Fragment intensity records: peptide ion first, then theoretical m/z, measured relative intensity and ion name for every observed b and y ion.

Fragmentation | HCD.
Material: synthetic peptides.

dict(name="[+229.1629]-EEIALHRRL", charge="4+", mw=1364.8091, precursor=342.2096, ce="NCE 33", mzs=[288.203,291.185,347.727,359.213,360.212,383.246,439.788,488.255,581.363,601.339], intensities=[3,22,23,48,6,100,11,62,1,4], assignment=["y2","y4^2+","y5^2+","b1","b7^3+","y6^2+","y7^2+","b2","y4","b3"])

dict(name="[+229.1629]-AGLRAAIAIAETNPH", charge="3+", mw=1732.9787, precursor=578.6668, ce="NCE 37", mzs=[156.077,253.130,301.207,314.211,358.229,367.172,385.248,441.790,468.220,471.313,477.308,533.850,569.369,597.263,627.414,633.890,668.300,684.414,741.435,769.488,789.962,882.572,953.609,1066.693,1137.731,1266.773], intensities=[81,100,4,7,2,3,4,8,4,2,41,64,73,1,1,98,3,54,67,2,2,3,7,7,4,4], assignment=["y1","y2","b1","b4^2+","b2","y3","b6^2+","b7^2+","y4","b3","b8^2+","b9^2+","b10^2+","y5","b4","b11^2+","y6","b12^2+","b13^2+","b6","b14^2+","b7","b8","b9","b10","b11"])

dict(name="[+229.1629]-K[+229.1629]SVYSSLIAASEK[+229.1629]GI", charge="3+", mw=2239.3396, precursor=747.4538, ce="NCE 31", mzs=[189.123,294.218,337.734,381.732,387.268,417.250,452.769,468.800,509.311,512.316,546.381,555.832,587.428,612.374,668.916,675.424,704.434,739.953,762.456,773.529,783.469,833.493,847.990,904.530,936.592,1017.614,1110.656,1130.698,1217.730,1223.740,1304.762,1336.824], intensities=[1,1,1,2,9,1,2,8,1,9,17,39,1,100,90,13,81,38,37,2,9,36,5,43,1,14,2,1,1,4,2,2], assignment=["y2","b1^2+","b2^2+","y5^2+","b3^2+","y6^2+","y7^2+","b4^2+","y8^2+","b5^2+","y3","b6^2+","b1","b7^2+","b8^2+","y4","b9^2+","b10^2+","y5","b3","b11^2+","y6","b12^2+","y7","b4","y8","b6","y9","y10","b7","y11","b8"])

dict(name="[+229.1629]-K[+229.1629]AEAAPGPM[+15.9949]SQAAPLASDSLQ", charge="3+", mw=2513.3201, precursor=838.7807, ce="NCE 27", mzs=[147.076,260.160,347.193,429.776,465.295,542.332,549.251,620.289,664.376,707.892,771.921,807.440,830.425,842.958,858.545,891.485,901.463,929.582,948.027,983.545,1027.061,1083.656,1084.575,1128.091,1184.633], intensities=[15,7,2,2,12,2,3,3,5,3,14,36,20,100,2,1,3,11,10,8,2,1,4,5,4], assignment=["y1","y2","y3","b4^2+","b5^2+","b7^2+","y5","y6","b9^2+","b10^2+","b11^2+","b12^2+","y8","b13^2+","b4","b14^2+","y9","b5","b15^2+","b16^2+","b17^2+","b7","b18^2+","b19^2+","b20^2+"])

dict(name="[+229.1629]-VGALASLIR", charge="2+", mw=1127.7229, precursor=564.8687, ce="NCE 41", mzs=[175.119,288.203,329.239,386.260,401.287,457.297,488.319,559.356,570.381,641.418,672.440,728.450,743.477,800.499,841.534], intensities=[100,9,31,15,5,43,7,9,51,53,9,90,7,59,25], assignment=["y1","y2","b1","b2","y3","b3","y4","y5","b4","b5","y6","b6","y7","y8","b7"])